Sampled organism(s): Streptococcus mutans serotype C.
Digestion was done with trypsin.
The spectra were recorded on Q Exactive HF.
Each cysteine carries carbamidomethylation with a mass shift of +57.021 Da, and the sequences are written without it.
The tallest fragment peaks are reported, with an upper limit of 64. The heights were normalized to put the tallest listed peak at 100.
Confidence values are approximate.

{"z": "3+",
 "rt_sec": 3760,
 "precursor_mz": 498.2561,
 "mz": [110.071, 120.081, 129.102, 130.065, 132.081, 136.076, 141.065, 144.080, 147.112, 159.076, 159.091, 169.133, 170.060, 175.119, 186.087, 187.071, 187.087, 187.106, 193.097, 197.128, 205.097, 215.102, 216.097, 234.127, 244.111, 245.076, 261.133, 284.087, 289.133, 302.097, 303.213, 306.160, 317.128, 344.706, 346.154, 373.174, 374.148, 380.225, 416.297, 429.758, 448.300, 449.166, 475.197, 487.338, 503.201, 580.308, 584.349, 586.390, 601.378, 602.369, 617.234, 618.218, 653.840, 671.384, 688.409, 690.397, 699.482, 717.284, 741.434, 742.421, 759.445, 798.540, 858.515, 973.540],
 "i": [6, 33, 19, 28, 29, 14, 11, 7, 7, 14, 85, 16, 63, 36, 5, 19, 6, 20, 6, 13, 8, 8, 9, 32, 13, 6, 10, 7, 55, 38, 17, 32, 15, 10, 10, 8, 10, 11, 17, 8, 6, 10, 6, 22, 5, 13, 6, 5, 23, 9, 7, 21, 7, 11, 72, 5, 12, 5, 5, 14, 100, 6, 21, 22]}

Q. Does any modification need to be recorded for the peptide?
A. Yes. Mods: deamidation on Q4.

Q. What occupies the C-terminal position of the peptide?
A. Arginine, i.e. R.

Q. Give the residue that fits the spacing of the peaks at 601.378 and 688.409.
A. The spacing of 87.031 matches serine (S), whose residue mass is 87.032.

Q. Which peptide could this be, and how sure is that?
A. WFGQ[+0.9840]DVASNAIKR (prob. 98%)

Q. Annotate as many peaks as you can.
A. [(759.445, "y(7)"), (159.091, "Imm-W"), (688.409, "y(6)"), (302.097, "internal GQ[+0.9840]D"), (175.119, "y(1)"), (120.081, "Imm-F"), (306.160, "a(2)"), (601.378, "y(5)"), (973.540, "y(9)"), (487.338, "y(4)"), (618.218, "b(5)-NH3"), (858.515, "y(8)"), (187.106, "internal DV-CO"), (187.071, "internal GQ[+0.9840]"), (416.297, "y(3)"), (303.213, "y(2)"), (159.076, "internal AS"), (742.421, "y(7)-NH3"), (580.308, "y(11)(2+)"), (380.225, "y(7)(2+)"), (671.384, "y(6)-NH3"), (141.065, "internal AS-H2O"), (344.706, "y(6)(2+)"), (449.166, "internal FGQ[+0.9840]D"), (429.758, "y(8)(2+)"), (205.097, "internal FG"), (373.174, "internal DVAS"), (215.102, "internal DV"), (617.234, "b(5)-H2O"), (653.840, "y(12)(2+)"), (245.076, "internal Q[+0.9840]D"), (584.349, "y(5)-NH3"), (741.434, "y(7)-H2O"), (717.284, "b(6)-NH3"), (186.087, "internal NA")]

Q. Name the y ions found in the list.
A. y1, y2, y3, y4, y5, y6, y7, y8, y9, y11 and y12.

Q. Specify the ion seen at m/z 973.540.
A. The annotation at m/z 973.540 is y(9), which stands for the last 9 residues (DVASNAIKR), charge 1+.

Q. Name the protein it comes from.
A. Amino acid ABC transporter substrate-binding protein (IGS65_002410, A0AAX1K3R8), residues 265 to 277.